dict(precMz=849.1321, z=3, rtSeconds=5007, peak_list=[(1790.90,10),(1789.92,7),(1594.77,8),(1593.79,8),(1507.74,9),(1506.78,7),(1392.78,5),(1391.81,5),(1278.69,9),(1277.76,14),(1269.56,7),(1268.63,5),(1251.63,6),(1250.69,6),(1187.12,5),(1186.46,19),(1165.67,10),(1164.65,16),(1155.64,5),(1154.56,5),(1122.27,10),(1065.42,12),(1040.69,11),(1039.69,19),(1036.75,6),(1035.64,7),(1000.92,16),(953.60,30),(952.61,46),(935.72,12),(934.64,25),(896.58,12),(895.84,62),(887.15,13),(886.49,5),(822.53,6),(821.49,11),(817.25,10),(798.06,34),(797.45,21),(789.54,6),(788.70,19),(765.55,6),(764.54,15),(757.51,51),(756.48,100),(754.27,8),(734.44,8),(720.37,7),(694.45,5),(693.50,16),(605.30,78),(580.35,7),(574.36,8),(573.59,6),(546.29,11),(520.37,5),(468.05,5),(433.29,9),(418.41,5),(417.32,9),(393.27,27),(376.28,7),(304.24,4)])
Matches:
  (itraq8)-QFIAGLTELNDSPVPLELER (confidence 0.99)
Formula: C107[13C]7H185N28[15N]O36 | Calculated monoisotopic mass: 2544.3742 Da | Intensity explained: 70% | From protein: Syntaxin binding protein 5L (Stxbp5l, A0ABK0LEH5) | Residues: 699-718 | Residues the ladder does not order: P13-V14, P15-L16
Peak assignments:
756.48,y6
895.84,b14^2+
757.51,y6 isotope
952.61,y8
953.60,y8 isotope
934.64,b6
797.45,b12^2+ or y14-H2O^2+
1186.46,b19^2+
788.70,b12-H2O^2+
1039.69,y9
1000.92,b16^2+
1164.65,b8
693.50,b3
764.54,b4
1277.76,b9
1065.42,b17^2+
935.72,b6 isotope
546.29,y4
1040.69,y9 isotope
821.49,b5
1165.67,b8 isotope
1790.90,b14 isotope
417.32,y3
1278.69,b9 isotope
433.29,b1
754.27,b11^2+
1506.78,b11
1789.92,b14
1035.64,b7
580.35,b2
1250.69,y11-H2O
822.53,b5 isotope
765.55,b4 isotope
520.37,y9^2+
1268.63,y11
1391.81,b10
694.45,b3 isotope
1392.78,b10 isotope
1154.56,y10
886.49,b14-H2O^2+
304.24,y2

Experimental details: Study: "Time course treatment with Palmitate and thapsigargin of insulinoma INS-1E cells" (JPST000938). The sample was sourced from Rattus rattus. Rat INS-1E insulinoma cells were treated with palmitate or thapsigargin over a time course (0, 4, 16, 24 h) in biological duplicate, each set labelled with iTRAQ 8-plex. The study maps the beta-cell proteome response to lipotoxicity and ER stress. Conditions of this sample: material: INS-1E insulinoma cells; strain: INS-1E. Digestion enzyme: trypsin. How were the spectra acquired? On LTQ Orbitrap Velos, using CID. The fragment scans are low resolution (about ±0.5 m/z).